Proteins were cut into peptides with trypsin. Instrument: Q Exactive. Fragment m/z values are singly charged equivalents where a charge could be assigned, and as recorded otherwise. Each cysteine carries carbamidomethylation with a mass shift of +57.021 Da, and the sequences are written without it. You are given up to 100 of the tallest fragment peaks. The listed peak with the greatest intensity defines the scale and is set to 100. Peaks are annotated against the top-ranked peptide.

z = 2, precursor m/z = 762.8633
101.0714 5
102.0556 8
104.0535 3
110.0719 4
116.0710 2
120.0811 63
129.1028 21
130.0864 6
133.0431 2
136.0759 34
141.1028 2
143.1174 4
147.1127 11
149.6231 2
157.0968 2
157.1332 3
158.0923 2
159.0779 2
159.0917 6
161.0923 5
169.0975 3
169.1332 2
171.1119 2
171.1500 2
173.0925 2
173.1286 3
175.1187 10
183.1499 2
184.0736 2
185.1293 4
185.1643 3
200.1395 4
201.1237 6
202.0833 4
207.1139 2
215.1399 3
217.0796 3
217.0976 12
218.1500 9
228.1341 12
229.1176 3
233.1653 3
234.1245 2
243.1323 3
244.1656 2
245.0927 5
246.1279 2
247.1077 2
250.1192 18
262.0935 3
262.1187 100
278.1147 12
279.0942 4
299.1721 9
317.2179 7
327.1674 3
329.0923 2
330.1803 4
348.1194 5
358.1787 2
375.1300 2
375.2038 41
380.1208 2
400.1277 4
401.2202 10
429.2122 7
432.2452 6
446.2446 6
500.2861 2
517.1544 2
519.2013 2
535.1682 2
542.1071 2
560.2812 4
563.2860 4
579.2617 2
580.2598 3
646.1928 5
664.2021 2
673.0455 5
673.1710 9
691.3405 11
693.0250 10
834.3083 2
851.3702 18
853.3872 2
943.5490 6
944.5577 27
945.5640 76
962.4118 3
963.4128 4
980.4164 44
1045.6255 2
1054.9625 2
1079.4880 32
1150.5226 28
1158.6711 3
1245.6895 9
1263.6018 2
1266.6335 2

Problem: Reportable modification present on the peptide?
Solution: None to report.

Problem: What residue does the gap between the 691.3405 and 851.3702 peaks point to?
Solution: Difference 160.0297, in line with cysteine (C) with carbamidomethylation (residue mass 160.0306).

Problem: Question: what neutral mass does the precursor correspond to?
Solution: Computed: 1523.712 Da. Method: (m/z − 1.00728) × 2.

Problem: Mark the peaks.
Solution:
y1 +K: 147.11
y2 +A: 218.15
y3 +V: 317.22
y4 +D: 432.25
y5 +M: 563.29
y7 +GA: 691.34
y8 +C: 851.37
y9 +E: 980.42
y10 +V: 1079.49
y11 +A: 1150.52
y12 +L: 1263.60
b2 +FN: 262.12
b3 +L: 375.20
b4 +A: 446.24
y1-H2O: 129.10
y1-NH3: 130.09
y2-H2O: 200.14
y2-NH3: 201.12
y9-H2O: 962.41
b2-NH3: 245.09
b3-NH3: 358.18
b4-NH3: 429.21
a2: 234.12
internal AV-CO: 143.12
internal LA-CO: 157.13
internal AV: 171.11
internal LA: 185.13
internal NL: 228.13
internal VE: 229.12
internal NLA: 299.17
internal GAMD: 375.13
imm. E: 102.06
imm. M: 104.05
imm. F: 120.08
imm. C(cam): 133.04

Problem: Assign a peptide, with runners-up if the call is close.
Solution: {"FNLAVECGAMDVAK": 0.99}

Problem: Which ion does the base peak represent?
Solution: m/z 262.1187 is assigned as b2, that is, the first 2 residues (FN), charge 1+.

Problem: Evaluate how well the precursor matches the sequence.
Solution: The m/z calculates to 762.8629, so the error is +0.5 ppm.

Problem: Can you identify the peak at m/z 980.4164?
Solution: The peak at m/z 980.4164 is y9: the last 9 residues (ECGAMDVAK), charge 1+.